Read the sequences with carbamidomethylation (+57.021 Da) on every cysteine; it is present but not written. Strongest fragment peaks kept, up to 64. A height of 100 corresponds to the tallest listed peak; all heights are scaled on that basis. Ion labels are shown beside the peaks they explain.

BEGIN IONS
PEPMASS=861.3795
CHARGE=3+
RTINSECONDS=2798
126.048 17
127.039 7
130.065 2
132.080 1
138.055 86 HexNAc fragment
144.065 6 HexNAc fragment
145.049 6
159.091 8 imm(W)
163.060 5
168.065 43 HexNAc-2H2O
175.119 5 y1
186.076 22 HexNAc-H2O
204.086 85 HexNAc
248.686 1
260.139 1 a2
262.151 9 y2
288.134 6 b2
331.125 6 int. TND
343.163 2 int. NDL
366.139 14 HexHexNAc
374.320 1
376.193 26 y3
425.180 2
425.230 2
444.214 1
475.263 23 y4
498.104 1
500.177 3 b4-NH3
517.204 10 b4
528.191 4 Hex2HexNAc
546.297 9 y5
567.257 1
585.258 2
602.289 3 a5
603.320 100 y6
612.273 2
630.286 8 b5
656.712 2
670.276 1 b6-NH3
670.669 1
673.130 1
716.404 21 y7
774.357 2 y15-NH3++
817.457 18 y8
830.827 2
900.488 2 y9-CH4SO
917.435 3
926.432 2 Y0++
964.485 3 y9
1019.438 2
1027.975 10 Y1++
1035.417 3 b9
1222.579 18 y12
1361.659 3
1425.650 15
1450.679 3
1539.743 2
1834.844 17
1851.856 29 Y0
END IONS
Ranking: {"WTNDLGSN[+730.2644]M[+15.9949]TIGAVNSR": "90%"}
Modifications: an N-glycan of composition HexNAc2Hex2 on N8 and oxidation on M9 | Chemical formula: C104H168N26O48S | Calculated monoisotopic mass: 2581.1225 Da | Precursor error: -2.3 ppm | Matched intensity: 85% | Bond coverage: 12 of 16 | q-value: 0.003 | Source protein: Avidin (AVD, P02701) | Protein positions: 34-50 | Order taken from the database: W1-T2, N3-D4, G6-N8

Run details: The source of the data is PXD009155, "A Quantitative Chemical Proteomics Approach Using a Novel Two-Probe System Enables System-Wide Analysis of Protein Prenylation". Species listed for the study: Homo sapiens and Mus musculus. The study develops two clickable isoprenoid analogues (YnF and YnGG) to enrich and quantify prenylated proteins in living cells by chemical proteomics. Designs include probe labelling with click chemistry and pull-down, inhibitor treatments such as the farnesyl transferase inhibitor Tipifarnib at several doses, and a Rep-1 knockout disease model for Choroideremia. Protease for the digest: trypsin. Instrument used: Q Exactive.